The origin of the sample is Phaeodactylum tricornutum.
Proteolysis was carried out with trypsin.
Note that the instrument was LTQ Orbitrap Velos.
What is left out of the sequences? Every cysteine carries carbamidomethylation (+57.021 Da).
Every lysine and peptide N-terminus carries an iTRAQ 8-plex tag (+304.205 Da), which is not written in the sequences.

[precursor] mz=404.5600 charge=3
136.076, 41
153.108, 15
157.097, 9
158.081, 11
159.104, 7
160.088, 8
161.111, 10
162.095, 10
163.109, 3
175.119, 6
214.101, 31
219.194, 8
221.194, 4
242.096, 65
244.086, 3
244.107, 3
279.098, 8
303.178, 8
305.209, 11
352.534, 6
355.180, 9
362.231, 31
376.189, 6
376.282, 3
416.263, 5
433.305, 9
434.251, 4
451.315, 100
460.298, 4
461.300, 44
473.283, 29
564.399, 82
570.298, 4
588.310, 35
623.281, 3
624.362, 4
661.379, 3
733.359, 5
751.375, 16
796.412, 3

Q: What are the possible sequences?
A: GVYDGIQR
Conf.: 0.99

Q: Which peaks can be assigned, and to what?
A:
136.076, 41 Y immonium
153.108, 15 unknown
157.097, 9 unknown
158.081, 11 unknown
159.104, 7 unknown
160.088, 8 unknown
161.111, 10 unknown
162.095, 10 unknown
163.109, 3 unknown
175.119, 6 y1
214.101, 31 unknown
219.194, 8 unknown
221.194, 4 unknown
242.096, 65 unknown
244.086, 3 unknown
244.107, 3 unknown
279.098, 8 unknown
303.178, 8 y2
305.209, 11 unknown
352.534, 6 unknown
355.180, 9 unknown
362.231, 31 b1
376.189, 6 y6^2
376.282, 3 unknown
416.263, 5 y3
433.305, 9 a2
434.251, 4 unknown
451.315, 100 unknown
460.298, 4 unknown
461.300, 44 b2
473.283, 29 y4
564.399, 82 unknown
570.298, 4 y5-18
588.310, 35 y5
623.281, 3 unknown
624.362, 4 b3
661.379, 3 unknown
733.359, 5 y6-18
751.375, 16 y6
796.412, 3 b5

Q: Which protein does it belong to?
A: Uncharacterized protein (PTTT1_LOCUS8858, A0A8J9X1G0), residues 243 to 250.

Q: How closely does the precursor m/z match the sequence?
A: Compared with the calculated m/z (404.5610), the error amounts to -2.6 ppm.